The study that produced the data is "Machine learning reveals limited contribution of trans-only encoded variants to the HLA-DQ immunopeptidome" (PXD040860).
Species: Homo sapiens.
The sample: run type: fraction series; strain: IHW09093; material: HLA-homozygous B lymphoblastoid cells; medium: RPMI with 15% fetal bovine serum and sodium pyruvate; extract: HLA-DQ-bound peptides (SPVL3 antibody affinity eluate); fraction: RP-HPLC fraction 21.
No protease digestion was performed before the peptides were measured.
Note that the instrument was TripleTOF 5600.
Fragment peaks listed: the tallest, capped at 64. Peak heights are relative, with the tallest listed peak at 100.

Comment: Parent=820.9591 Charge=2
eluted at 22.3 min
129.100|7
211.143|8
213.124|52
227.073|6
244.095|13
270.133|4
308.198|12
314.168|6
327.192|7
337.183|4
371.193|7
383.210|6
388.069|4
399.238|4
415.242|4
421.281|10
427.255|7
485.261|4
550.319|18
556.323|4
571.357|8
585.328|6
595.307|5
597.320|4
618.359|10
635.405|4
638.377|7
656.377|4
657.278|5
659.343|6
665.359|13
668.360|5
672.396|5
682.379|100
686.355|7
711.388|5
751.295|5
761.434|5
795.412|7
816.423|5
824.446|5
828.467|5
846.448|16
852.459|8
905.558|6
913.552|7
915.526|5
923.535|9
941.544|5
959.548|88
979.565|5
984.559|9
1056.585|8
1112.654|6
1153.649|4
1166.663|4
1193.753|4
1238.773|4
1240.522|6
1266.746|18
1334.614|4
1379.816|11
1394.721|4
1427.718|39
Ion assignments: 682.379 y_6; 959.548 b_9; 550.319 int(PPLIE); 1266.746 b_12; 846.448 b_8; 244.095 y_2-H2O; 665.359 y_6-NH3; 308.198 int(IPP); 1379.816 b_13; 618.359 b_6; 421.281 int(IPPL); 211.143 int(IP); 1056.585 b_10; 371.193 b_4-H2O; 585.328 y_5; 941.544 b_9-H2O; 828.467 b_8-H2O; 1153.649 b_11
First choice: VSTTKTEVIPPLIEN (confidence 0.99)
Mods: none | Chemical formula: C73H125N17O25 | Theoretical neutral mass: 1639.9033 Da | Mass error: +0.2 ppm | Bond coverage: 7 of 14 | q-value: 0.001 | Species: Homo sapiens | Stretches of unproven order: V1-T6, E7-V8, E14-N15